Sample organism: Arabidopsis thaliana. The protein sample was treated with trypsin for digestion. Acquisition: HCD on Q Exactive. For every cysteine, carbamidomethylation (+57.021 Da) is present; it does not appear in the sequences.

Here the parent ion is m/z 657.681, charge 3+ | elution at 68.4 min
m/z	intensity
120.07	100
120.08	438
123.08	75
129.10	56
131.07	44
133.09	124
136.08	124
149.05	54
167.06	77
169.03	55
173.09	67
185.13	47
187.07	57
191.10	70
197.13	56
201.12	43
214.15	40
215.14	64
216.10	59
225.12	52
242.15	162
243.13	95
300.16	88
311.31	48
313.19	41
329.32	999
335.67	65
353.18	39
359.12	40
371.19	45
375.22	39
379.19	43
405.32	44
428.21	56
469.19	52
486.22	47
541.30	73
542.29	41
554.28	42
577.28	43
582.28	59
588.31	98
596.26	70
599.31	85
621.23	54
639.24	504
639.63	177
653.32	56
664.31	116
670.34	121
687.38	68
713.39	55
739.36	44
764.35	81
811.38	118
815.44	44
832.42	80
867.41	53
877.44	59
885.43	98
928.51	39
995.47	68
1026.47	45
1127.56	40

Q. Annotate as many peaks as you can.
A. 242.15: b2, 670.34: b6, 120.07: y1, 885.43: b8, 300.16: internal DIA, 599.31: b5, 191.10: y2, 173.09: y2-18, 582.28: b5-17, 653.32: b6-17, 713.39: y7-18, 867.41: b8-18, 225.12: b2-17, 469.19: b4-17, 486.22: b4, 371.19: b3, 739.36: b7-18, 313.19: internal QLA, 214.15: a2, 1127.56: b10, 353.18: b3-18

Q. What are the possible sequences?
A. QLEDIASQLELGEIQLAT (confidence 99%)